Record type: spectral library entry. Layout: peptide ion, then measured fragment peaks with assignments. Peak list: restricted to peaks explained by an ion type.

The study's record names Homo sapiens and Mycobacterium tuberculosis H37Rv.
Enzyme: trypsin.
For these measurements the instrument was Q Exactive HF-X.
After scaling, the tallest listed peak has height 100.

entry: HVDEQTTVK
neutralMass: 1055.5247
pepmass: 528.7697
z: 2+
101.07 -- 4 = imm Q
102.06 -- 1 = imm E
110.07 -- 100 = imm H
129.10 -- 19 = y1-H2O
130.09 -- 20 = y1-NH3
147.11 -- 29 = y1
173.13 -- 2 = TV-CO internal
201.12 -- 1 = TV internal
209.14 -- 69 = a2
212.10 -- 2 = QT-H2O internal
215.10 -- 1 = VD internal
228.17 -- 2 = y2-H2O
230.11 -- 1 = QT internal
237.13 -- 39 = b2
240.10 -- 1 = EQ-H2O internal
245.08 -- 3 = DE internal
246.18 -- 13 = y2
258.11 -- 2 = EQ internal
305.13 -- 3 = b5 2+
334.15 -- 6 = b3-H2O
344.14 -- 1 = VDE internal
346.65 -- 8 = b6-H2O 2+
347.23 -- 8 = y3
352.16 -- 7 = b3
355.66 -- 1 = b6 2+
373.14 -- 5 = DEQ internal
397.18 -- 11 = b7-H2O 2+
448.28 -- 6 = y4
453.21 -- 1 = a4
472.20 -- 2 = VDEQ internal
474.18 -- 3 = DEQT internal
481.20 -- 8 = b4
519.76 -- 2 = precursor-H2O 2+
558.32 -- 1 = y5-H2O
559.31 -- 1 = y5-NH3
576.33 -- 3 = y5
581.27 -- 1 = a5
609.26 -- 11 = b5
687.37 -- 1 = y6-H2O
692.30 -- 9 = b6-H2O
705.38 -- 6 = y6
710.31 -- 5 = b6
783.36 -- 1 = a7
793.35 -- 10 = b7-H2O
802.39 -- 2 = y7-H2O
803.38 -- 1 = y7-NH3
811.36 -- 5 = b7
820.40 -- 28 = y7
892.41 -- 2 = b8-H2O
901.46 -- 1 = y8-H2O
910.43 -- 1 = b8
919.47 -- 16 = y8
END
Chance of being right: 99%

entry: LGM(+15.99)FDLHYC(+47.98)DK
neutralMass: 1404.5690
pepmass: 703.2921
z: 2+
110.07 -- 45 = imm H
120.08 -- 82 = imm F
129.10 -- 100 = y1-H2O
130.09 -- 44 = y1-NH3
136.08 -- 53 = imm Y
143.12 -- 6 = a2
147.11 -- 63 = y1
171.11 -- 13 = b2
244.13 -- 5 = y2-H2O
262.14 -- 28 = y2
318.15 -- 8 = b3
413.13 -- 15 = y3
576.20 -- 9 = y4
713.26 -- 12 = y5
826.34 -- 7 = y6
830.39 -- 5 = b7
929.45 -- 4 = b8-CH4SO
941.36 -- 8 = y7
1088.43 -- 8 = y8
END
Chance of being right: 90%

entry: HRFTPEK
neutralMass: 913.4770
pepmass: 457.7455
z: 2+
102.06 -- 10 = imm E
110.07 -- 100 = imm H
120.08 -- 27 = imm F
129.10 -- 35 = y1-H2O
130.09 -- 18 = y1-NH3
147.11 -- 26 = y1
258.14 -- 11 = y2-H2O
271.65 -- 1 = b4 2+
276.15 -- 6 = y2
311.17 -- 2 = y5 2+
448.74 -- 5 = precursor-H2O 2+
474.27 -- 2 = y4
603.32 -- 1 = y5-H2O
621.33 -- 8 = y5
639.35 -- 4 = b5
750.37 -- 3 = b6-H2O
759.42 -- 2 = y6-H2O
768.38 -- 3 = b6
777.44 -- 20 = y6
END
Chance of being right: 90%

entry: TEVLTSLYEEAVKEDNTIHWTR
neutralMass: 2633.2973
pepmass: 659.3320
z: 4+
102.06 -- 11 = imm E
110.07 -- 14 = imm H
136.07 -- 42 = imm Y
143.12 -- 14 = AV-CO internal
171.11 -- 12 = AV internal
173.13 -- 16 = SL-CO internal
175.12 -- 18 = y1
185.16 -- 33 = VL-CO internal
187.14 -- 8 = LT-CO internal
189.09 -- 7 = TS internal
197.13 -- 8 = LT-H2O internal
201.12 -- 12 = SL internal
203.10 -- 69 = a2
213.09 -- 7 = b2-H2O
213.16 -- 17 = VL internal
215.14 -- 9 = LT internal
231.10 -- 100 = b2
258.14 -- 5 = KE internal
265.12 -- 5 = YE-CO internal
276.17 -- 6 = y2
293.11 -- 6 = YE internal
300.16 -- 14 = y4 2+
302.17 -- 7 = a3
312.15 -- 5 = b3-H2O
330.17 -- 22 = b3
462.24 -- 15 = y3
493.19 -- 5 = YEEA internal
599.30 -- 26 = y4
630.97 -- 7 = y15 3+
650.33 -- 16 = y10 2+
697.68 -- 5 = y17 3+
699.86 -- 5 = y11 2+
700.36 -- 6 = y11 2+ M+1
712.38 -- 5 = y5
735.38 -- 11 = y12 2+
799.90 -- 16 = y13 2+
855.41 -- 7 = y14-H2O 2+
864.42 -- 18 = y14 2+
927.48 -- 10 = y7
937.44 -- 5 = y15-NH3 2+
945.95 -- 33 = y15 2+
1002.49 -- 12 = y16 2+
1042.50 -- 8 = y8
1046.01 -- 15 = y17 2+
1096.53 -- 24 = y18 2+
1171.55 -- 19 = y9
1299.64 -- 19 = y10
1398.71 -- 6 = y11
END
Chance of being right: 99%

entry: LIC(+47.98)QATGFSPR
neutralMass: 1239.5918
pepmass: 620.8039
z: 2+
101.07 -- 19 = imm Q
120.08 -- 33 = imm F
158.09 -- 5 = y1-NH3
159.08 -- 5 = TG internal
175.12 -- 41 = y1
199.18 -- 100 = a2
227.18 -- 66 = b2
255.14 -- 12 = y2-NH3
272.17 -- 42 = y2
342.18 -- 5 = y3-NH3
351.10 -- 10 = C(+47.98)QA internal
359.20 -- 55 = y3
393.14 -- 9 = IC(+47.98)Q internal
464.18 -- 7 = IC(+47.98)QA internal
506.23 -- 18 = b4
506.27 -- 15 = y4
563.29 -- 80 = y5
577.27 -- 7 = b5
646.33 -- 5 = y6-H2O
664.34 -- 79 = y6
717.37 -- 10 = y7-H2O
735.38 -- 96 = y7
845.43 -- 5 = y8-H2O
846.41 -- 8 = y8-NH3
863.44 -- 24 = y8
END
Chance of being right: 90%